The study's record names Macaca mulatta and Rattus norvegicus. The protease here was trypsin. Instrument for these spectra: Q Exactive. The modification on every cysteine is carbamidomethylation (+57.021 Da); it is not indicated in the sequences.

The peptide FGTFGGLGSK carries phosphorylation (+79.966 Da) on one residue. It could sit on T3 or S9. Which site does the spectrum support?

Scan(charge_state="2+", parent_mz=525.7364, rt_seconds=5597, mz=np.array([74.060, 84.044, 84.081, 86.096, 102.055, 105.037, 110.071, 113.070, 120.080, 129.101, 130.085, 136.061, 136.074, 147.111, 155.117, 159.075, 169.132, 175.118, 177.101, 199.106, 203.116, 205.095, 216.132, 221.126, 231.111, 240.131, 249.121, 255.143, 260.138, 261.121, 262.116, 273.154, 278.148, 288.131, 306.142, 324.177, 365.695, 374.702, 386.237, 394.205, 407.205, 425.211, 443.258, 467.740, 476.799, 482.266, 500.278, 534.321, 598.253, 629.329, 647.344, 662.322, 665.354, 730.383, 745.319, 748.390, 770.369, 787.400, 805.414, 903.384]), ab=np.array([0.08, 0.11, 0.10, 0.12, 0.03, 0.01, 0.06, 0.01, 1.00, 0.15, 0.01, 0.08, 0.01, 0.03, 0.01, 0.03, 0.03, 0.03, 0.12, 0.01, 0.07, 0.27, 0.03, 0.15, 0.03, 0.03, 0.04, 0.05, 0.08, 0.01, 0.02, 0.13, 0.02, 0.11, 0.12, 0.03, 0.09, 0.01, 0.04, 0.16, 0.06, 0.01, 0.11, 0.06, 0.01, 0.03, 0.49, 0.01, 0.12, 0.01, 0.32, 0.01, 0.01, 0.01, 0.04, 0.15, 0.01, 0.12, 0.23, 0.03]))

The site turns out to be S9: FGTFGGLGS[Phospho]K. Evidence: b(3) at 306.142, y(6) at 598.253 and y(7) at 745.319. Fits S9. Does not fit T3.

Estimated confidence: high
Explained peaks: 74.060 = immonium T, 84.081 = immonium K-NH3, 86.096 = immonium L/I, 120.080 = immonium F, 129.101 = y(1)-H2O, 130.085 = y(1)-NH3, 147.111 = y(1), 159.075 = internal GT, 177.101 = a(2), 205.095 = b(2), 216.132 = y(2)-H3PO4, 221.126 = internal TF-CO, 231.111 = internal TF-H2O, 249.121 = internal TF, 262.116 = y(5)-H2O(2+), 273.154 = y(3)-H3PO4, 278.148 = a(3), 288.131 = b(3)-H2O, 306.142 = b(3), 324.177 = y(7)-H3PO4(2+), 374.702 = y(8)-H3PO4(2+), 386.237 = y(4)-H3PO4, 443.258 = y(5)-H3PO4, 500.278 = y(6)-H3PO4, 598.253 = y(6), 647.344 = y(7)-H3PO4, 662.322 = b(7)-H2O, 745.319 = y(7), 748.390 = y(8)-H3PO4, 805.414 = y(9)-H3PO4, 903.384 = y(9)